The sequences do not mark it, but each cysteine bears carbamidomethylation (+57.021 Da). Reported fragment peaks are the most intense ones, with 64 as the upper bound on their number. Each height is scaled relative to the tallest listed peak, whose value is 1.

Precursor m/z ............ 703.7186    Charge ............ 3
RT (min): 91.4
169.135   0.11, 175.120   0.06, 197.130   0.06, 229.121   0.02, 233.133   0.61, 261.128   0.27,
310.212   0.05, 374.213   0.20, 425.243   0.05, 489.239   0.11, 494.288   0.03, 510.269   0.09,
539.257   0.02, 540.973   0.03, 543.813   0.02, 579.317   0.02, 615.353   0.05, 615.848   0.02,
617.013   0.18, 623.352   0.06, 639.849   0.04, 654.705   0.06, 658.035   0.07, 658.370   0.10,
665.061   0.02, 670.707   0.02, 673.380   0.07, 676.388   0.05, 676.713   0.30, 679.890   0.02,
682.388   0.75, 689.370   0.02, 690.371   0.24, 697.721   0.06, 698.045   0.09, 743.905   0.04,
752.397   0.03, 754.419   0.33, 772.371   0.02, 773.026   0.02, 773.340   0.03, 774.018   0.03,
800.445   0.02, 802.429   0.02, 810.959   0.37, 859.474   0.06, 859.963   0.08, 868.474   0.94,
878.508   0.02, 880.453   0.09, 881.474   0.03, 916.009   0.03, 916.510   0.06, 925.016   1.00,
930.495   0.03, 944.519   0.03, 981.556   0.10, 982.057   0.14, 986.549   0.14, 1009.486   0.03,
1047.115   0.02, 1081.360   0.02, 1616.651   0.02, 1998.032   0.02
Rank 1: M[Oxidation]LLDIKTRLEQEIATYR
Confidence: 99%
Monoisotopic mass: 2108.1300 Da | Precursor error: +1.9 ppm | Stretches of unproven order: L9-E10, A14-Y16
Explained peaks:
169.135   0.11 ?, 175.120   0.06 y1, 197.130   0.06 b2-64, 229.121   0.02 int. LD, 233.133   0.61 a2, 261.128   0.27 b2,
310.212   0.05 b3-64, 374.213   0.20 b3, 425.243   0.05 b4-64, 489.239   0.11 b4, 494.288   0.03 b8(2+), 510.269   0.09 y4,
539.257   0.02 ?, 540.973   0.03 ?, 543.813   0.02 ?, 579.317   0.02 y14(3+), 615.353   0.05 b10(2+), 615.848   0.02 ?,
617.013   0.18 y15(3+), 623.352   0.06 y5, 639.849   0.04 y10(2+), 654.705   0.06 y16(3+), 658.035   0.07 ?, 658.370   0.10 ?,
665.061   0.02 ?, 670.707   0.02 ?, 673.380   0.07 ?, 676.388   0.05 ?, 676.713   0.30 ?, 679.890   0.02 ?,
682.388   0.75 precursor-64(3+), 689.370   0.02 ?, 690.371   0.24 y11(2+), 697.721   0.06 precursor-18(3+), 698.045   0.09 precursor-17(3+), 743.905   0.04 b12(2+),
752.397   0.03 y6, 754.419   0.33 y12(2+), 772.371   0.02 ?, 773.026   0.02 ?, 773.340   0.03 ?, 774.018   0.03 ?,
800.445   0.02 b13(2+), 802.429   0.02 ?, 810.959   0.37 y13(2+), 859.474   0.06 y14-18(2+), 859.963   0.08 y14-17(2+), 868.474   0.94 y14(2+),
878.508   0.02 ?, 880.453   0.09 y7, 881.474   0.03 ?, 916.009   0.03 y15-18(2+), 916.510   0.06 y15-17(2+), 925.016   1.00 y15(2+),
930.495   0.03 ?, 944.519   0.03 ?, 981.556   0.10 y16(2+), 982.057   0.14 y16(2+) iso1, 986.549   0.14 ?, 1009.486   0.03 ?,
1047.115   0.02 ?, 1081.360   0.02 ?, 1616.651   0.02 ?, 1998.032   0.02 ?

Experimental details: Sample from Homo sapiens. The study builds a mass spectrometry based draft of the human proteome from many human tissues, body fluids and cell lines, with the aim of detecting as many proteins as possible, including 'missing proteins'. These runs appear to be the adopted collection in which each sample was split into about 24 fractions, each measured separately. Proteins were proteolysed with trypsin. The fragments were produced by HCD.